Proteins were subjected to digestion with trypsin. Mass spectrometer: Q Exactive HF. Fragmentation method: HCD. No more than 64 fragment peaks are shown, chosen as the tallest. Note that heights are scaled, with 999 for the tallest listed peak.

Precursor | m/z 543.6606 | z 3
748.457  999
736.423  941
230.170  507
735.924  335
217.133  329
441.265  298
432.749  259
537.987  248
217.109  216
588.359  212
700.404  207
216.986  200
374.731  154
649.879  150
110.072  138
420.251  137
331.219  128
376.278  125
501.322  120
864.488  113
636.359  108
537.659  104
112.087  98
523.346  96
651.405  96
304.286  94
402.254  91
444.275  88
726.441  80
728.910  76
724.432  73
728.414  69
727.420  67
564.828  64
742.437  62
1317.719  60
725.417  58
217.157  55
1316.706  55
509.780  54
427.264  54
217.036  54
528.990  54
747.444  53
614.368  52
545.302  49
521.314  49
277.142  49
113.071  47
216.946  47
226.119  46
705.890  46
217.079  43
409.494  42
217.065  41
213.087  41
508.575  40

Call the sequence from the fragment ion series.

Converting the precursor at m/z 543.6606 (3+) to neutral mass gives 1627.960 Da.

y series, read from the C-terminus, starting from water plus a proton (19.018):
y1 376.278: +357.260 = K(+229.16)
y2 523.346: +147.068 = F
y 651.405: +128.059 = tentatively Q, or A + G, order unknown
y 748.457: +97.052 = P
Interval from the last y ion to the full peptide (MH+): 880.51 = a gap, left open

b fragments, read from the N-terminus, starting with one proton (1.007):
b1 331.219: +330.212 = T with the terminal +229.16
b2 402.254: +71.035 = A
b3 501.322: +99.068 = V
b4 588.359: +87.037 = S
b5 725.417: +137.058 = H

Across the two ladders, b 725.417 to the complement of y 748.457: 156.10 = R

Reading, N- to C-terminus: (tmt)-TAVSHRP[gap 128.059]FK(tmt) (unresolved stretches are given as masses).

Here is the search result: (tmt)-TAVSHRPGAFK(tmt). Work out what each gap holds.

Gap 128.059 -> GA (128.059)
The whole peptide comes to 1627.956 Da, against 1627.960 measured.

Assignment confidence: 0.99
Peak assignments: {"y1": 376.28, "y2": 523.35, "y4": 651.41, "y5": 748.46, "y5²⁺": 374.73, "y7²⁺": 521.31, "y8²⁺": 564.83, "y9²⁺": 614.37, "y10²⁺": 649.88, "b1": 331.22, "b2": 402.25, "b3": 501.32, "b4": 588.36, "b5": 725.42, "b6²⁺": 441.27, "y6-NH3²⁺": 444.28, "b6-NH3": 864.49, "b6-NH3²⁺": 432.75, "b8-NH3²⁺": 509.78, "b9-NH3²⁺": 545.30, "prec-H2O³⁺": 537.66, "prec-NH3³⁺": 537.99, "PGA internal": 226.12, "imm H": 110.07, "imm R-NH3": 112.09, "cleaved tag": 230.17}